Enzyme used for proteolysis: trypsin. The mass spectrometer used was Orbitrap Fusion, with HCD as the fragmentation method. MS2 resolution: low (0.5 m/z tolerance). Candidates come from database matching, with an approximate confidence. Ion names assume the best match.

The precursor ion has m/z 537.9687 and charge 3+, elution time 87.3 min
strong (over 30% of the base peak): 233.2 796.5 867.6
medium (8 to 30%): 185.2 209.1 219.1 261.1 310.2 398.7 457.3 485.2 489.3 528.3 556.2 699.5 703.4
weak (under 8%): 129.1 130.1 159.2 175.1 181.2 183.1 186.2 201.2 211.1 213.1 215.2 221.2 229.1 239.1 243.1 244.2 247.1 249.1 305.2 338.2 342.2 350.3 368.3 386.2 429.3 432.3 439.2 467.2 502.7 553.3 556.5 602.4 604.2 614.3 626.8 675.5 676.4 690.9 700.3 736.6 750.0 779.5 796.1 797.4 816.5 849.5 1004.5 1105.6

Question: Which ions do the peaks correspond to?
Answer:
175.1 y1 +R
432.3 y4 +SGL
489.3 y5 +G
602.4 y6 +I
699.5 y7 +P
350.3 y7(2+)
796.5 y8 +P
398.7 y8(2+)
867.6 y9 +A
1004.5 y10 +H
676.4 y13(2+) +VFT
750.0 y14(2+) +F
261.1 b2 +IF
816.5 b7
457.3 b8(2+) +P
233.2 a2
700.3 y7 13C
797.4 y8 13C

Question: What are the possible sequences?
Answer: IFVFTHAPPIGSGLR 99%

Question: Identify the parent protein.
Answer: EF-hand domain-containing protein (AB1Y20_013672, A0AB34IHZ3), residues 227 to 241.

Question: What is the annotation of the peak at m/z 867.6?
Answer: The ion observed at m/z 867.6 is y9. It represents the last 9 residues (APPIGSGLR), charge 1+.

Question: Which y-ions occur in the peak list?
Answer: y1, y4, y5, y6, y7, y8, y9, y10, y13 and y14.